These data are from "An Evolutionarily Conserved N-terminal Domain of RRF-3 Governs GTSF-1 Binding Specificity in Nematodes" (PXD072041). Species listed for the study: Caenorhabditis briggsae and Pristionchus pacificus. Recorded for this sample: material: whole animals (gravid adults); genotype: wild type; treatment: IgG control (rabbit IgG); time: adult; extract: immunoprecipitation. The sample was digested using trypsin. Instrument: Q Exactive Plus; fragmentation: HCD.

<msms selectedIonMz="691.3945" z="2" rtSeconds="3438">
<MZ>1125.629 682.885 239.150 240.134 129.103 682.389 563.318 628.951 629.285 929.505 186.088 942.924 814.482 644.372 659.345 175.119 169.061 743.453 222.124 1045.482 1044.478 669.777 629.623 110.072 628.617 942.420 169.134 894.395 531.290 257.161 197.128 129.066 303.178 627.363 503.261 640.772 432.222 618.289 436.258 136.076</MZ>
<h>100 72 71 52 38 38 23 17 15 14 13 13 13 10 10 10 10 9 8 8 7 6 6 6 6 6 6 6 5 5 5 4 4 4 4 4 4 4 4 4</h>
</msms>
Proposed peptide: QKPVDAVIEQVR, high, 99%
Modified residues: none; Molecular formula: C60H104N18O19; Cleavages seen: 7 of 11; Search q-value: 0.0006; Taxon: Pristionchus pacificus; Measured neutral mass: 1380.774 Da
Annotation:
- y(10), 1125.629
- precursor-17^2+, 682.885
- b(2)-18, 239.150
- b(2)-17, 240.134
- precursor-18^2+, 682.389
- y(10)^2+, 563.318
- y(8), 929.505
- y(7), 814.482
- y(5), 644.372
- y(1), 175.119
- internal-PV-28, 169.134
- y(4), 531.290
- b(2), 257.161
- internal-PV, 197.128
- y(11)^2+, 627.363
- b(4)-17, 436.258